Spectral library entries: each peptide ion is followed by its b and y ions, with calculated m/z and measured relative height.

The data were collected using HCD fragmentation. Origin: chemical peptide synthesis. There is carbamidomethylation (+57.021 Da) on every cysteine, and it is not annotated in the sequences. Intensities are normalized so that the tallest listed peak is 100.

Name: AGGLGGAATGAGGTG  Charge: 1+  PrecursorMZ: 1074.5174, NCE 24
784.395  100 b11;
520.236  82 y7;
656.336  81 b9;
591.273  72 y8;
999.485  58 b14;
555.289  52 b8;
776.353  48 y11;
841.416  40 b12;
713.358  35 b10;
898.438  33 b13;
946.459  25 y13;
484.251  25 b7;
719.332  22 y10;
662.310  17 y9;
419.188  10 y6;
889.437  8 y12;
413.214  6 b6;
1003.480  4 y14;
356.193  3 b5;
299.171  2 b4;
362.167  2 y5;
291.130  2 y4;
186.087  1 b3

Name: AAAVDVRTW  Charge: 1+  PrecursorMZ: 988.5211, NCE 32
561.314  100 y4;
683.383  11 b7;
428.214  9 b5;
306.145  6 y2;
214.119  6 b3;
462.246  5 y3;
784.431  4 b8;
313.187  3 b4;
527.282  3 b6;
676.341  3 y5;
143.081  1 b2

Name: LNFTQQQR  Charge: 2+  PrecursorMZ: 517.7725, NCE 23
807.411  100 y6;
228.134  76 b2;
660.342  62 y5;
559.295  36 y4;
404.209  29 y6²⁺;
431.236  24 y3;
461.230  22 y7²⁺;
375.203  19 b3;
921.454  16 y7;
303.178  11 y2;
175.119  8 y1;
476.250  7 b4;
604.309  4 b5;
732.367  3 b6;
860.426  3 b7;
330.675  2 y5²⁺;
280.151  1 y4²⁺

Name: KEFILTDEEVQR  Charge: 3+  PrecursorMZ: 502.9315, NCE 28
518.297  100 b4;
531.289  91 y4;
402.246  85 y3;
631.381  79 b5;
775.358  64 y6;
660.331  59 y5;
303.178  53 y2;
876.406  35 y7;
847.456  27 b7;
175.119  26 y1;
438.707  15 y7²⁺;
732.429  15 b6;
258.145  14 b2;
976.499  11 b8;
405.213  10 b3;
1105.541  10 b9;
388.183  9 y6²⁺;
366.718  8 b6²⁺;
201.627  8 y3²⁺;
316.194  5 b5²⁺;
330.669  4 y5²⁺;
495.249  4 y8²⁺;
488.753  2 b8²⁺;
553.274  2 b9²⁺;
424.232  1 b7²⁺;
266.148  1 y4²⁺;
989.490  1 y8;
689.846  1 y11²⁺;
551.791  1 y9²⁺

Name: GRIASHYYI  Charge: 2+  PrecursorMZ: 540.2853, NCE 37
622.342  100 b6;
311.675  62 b6²⁺;
485.283  33 b5;
393.206  17 b7²⁺;
295.165  14 y2;
785.405  11 b7;
474.738  4 b8²⁺;
132.102  4 y1;
398.251  4 b4;
214.130  3 b2

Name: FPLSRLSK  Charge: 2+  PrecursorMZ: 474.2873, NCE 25
400.753  100 y7²⁺;
703.446  20 y6;
245.128  9 b2;
800.499  9 y7;
590.362  8 y5;
352.227  4 y6²⁺;
147.113  2 y1;
234.145  2 y2;
801.462  2 b7;
358.213  2 b3;
714.430  1 b6;
503.330  1 y4;
601.346  1 b5;
347.229  1 y3;
445.245  1 b4;
357.719  1 b6²⁺;
301.176  1 b5²⁺

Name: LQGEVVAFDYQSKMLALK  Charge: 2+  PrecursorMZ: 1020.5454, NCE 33
242.150  100 b2;
1414.740  96 y12;
1343.703  63 y11;
1513.808  55 y13;
428.214  55 b4;
299.171  51 b3;
1196.634  45 y10;
1081.607  36 y9;
790.486  32 y7;
331.234  29 y3;
147.113  27 y1;
527.282  23 b5;
260.197  14 y2;
444.318  14 y4;
757.408  10 y13²⁺;
707.874  9 y12²⁺;
575.359  8 y5;
703.453  8 y6

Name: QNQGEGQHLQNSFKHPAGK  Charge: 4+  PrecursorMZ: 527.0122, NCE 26
578.961  100 y16³⁺;
516.939  80 y14³⁺;
621.647  19 y17³⁺;
372.224  16 y4;
559.953  14 y15³⁺;
243.109  14 b2;
613.836  12 y11²⁺;
659.661  12 y18³⁺;
682.365  12 y12²⁺;
455.246  11 y12³⁺;
255.145  8 y5²⁺;
204.134  7 y2;
509.283  7 y5;
653.645  6 b18³⁺;
557.294  5 y10²⁺;
867.937  5 y16²⁺;
774.905  5 y14²⁺;
493.264  4 y9²⁺;
637.378  3 y6;
147.113  2 y1;
371.167  2 b3;
610.959  1 b16³⁺;
186.616  1 y4²⁺;
784.446  1 y7;
275.171  1 y3;
436.243  1 y8²⁺;
634.638  1 b17³⁺

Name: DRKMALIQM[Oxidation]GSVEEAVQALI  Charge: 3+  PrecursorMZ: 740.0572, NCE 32
838.411  100 b15²⁺;
802.892  62 b14²⁺;
887.945  27 b16²⁺;
738.371  23 b13²⁺;
245.186  20 y2;
673.850  17 b12²⁺;
132.102  16 y1;
951.974  14 b17²⁺;
624.315  11 b11²⁺;
987.493  9 b18²⁺;
956.535  8 b8;
828.476  8 b7;
715.392  7 b6

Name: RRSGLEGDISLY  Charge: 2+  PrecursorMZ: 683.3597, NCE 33
436.223  100 b8²⁺;
536.281  22 b10²⁺;
592.823  11 b11²⁺;
350.198  10 b6²⁺;
182.081  7 y1;
492.765  6 b9²⁺;
295.165  5 y2;
871.438  3 b8;
699.390  2 b6;
378.709  1 b7²⁺;
313.210  1 b2;
382.197  1 y3;
1071.554  1 b10;
756.411  1 b7;
984.522  1 b9;
495.281  1 y4;
1184.638  1 b11;
667.330  1 y6;
1209.611  1 y11

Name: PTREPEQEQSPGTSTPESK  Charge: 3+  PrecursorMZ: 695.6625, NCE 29
903.442  100 y9;
452.225  80 y9²⁺;
591.773  56 b10²⁺;
548.257  49 b9²⁺;
990.474  34 y10;
484.228  31 b8²⁺;
1182.539  26 b10;
460.240  24 y4;
967.448  20 b8;
806.389  20 y8;
1095.506  19 b9;
710.347  17 b6;
495.741  16 y10²⁺;
419.706  16 b7²⁺;
234.145  14 y2;
838.405  12 b7;
648.320  12 y6;
749.368  11 y7;
561.288  8 y5;
147.113  7 y1;
355.209  6 b3

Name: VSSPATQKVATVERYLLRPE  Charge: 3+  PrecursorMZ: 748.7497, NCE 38
902.010  100 y15²⁺;
723.409  99 y12²⁺;
787.457  96 y13²⁺;
986.055  92 y17²⁺;
937.528  73 y16²⁺;
851.486  70 y14²⁺;
245.113  68 y2;
673.875  60 y11²⁺;
187.108  32 b2;
1073.087  27 y19²⁺;
1029.571  22 y18²⁺;
148.060  18 y1;
790.446  15 y6;
638.356  15 y10²⁺;
473.777  15 y7²⁺;
514.298  11 y4;
401.214  8 y3;
627.382  7 y5;
946.547  6 y7;
587.833  5 y9²⁺;
1445.811  3 y12;
371.193  2 b4